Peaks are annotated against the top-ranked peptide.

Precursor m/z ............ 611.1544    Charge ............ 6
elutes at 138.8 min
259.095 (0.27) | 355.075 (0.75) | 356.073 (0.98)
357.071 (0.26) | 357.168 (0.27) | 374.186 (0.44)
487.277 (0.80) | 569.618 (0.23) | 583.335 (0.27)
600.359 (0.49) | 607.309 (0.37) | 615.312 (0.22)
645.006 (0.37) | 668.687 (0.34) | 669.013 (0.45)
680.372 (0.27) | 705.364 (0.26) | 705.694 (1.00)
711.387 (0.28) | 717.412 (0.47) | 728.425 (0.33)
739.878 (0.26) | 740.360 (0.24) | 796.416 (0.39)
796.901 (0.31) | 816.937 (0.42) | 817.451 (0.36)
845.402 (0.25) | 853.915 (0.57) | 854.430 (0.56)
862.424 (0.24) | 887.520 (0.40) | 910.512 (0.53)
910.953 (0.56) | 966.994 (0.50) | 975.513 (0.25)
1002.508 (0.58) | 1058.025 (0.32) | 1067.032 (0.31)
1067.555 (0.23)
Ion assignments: {"862.424": "y(7)+", "975.513": "y(8)+", "796.416": "y(13)++", "853.915": "y(14)++", "569.618": "y(14)+++", "607.309": "y(15)+++", "966.994": "y(16)++", "645.006": "y(16)+++", "1002.508": "y(17)++", "668.687": "y(17)+++", "374.186": "b(3)+", "487.277": "b(4)+", "600.359": "b(5)+", "728.425": "b(6)+", "845.402": "y(7)-NH3+", "1058.025": "y(18)-NH3++", "357.168": "b(3)-NH3+", "583.335": "b(5)-NH3+", "711.387": "b(6)-NH3+", "259.095": "internal EE"}
ID: K[Carbamyl]MALIQMGSVEEAVQALIDLHNHDLGENHHLR, long shot, 30% / [Carbamyl]-KMALIQMGSVEEAVQALIDLHNHDLGENHHLR, long shot, 10% / another sequence or form, toss-up, 60%
Same sequence; the site is what is uncertain.

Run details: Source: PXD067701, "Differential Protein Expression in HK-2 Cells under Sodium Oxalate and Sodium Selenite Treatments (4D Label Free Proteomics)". The biological material was derived from Homo sapiens. The sample: strain: HK-2; material: cells; treatment: sodium oxalate. Proteins were proteolysed with trypsin. Instrument: Q Exactive, HCD.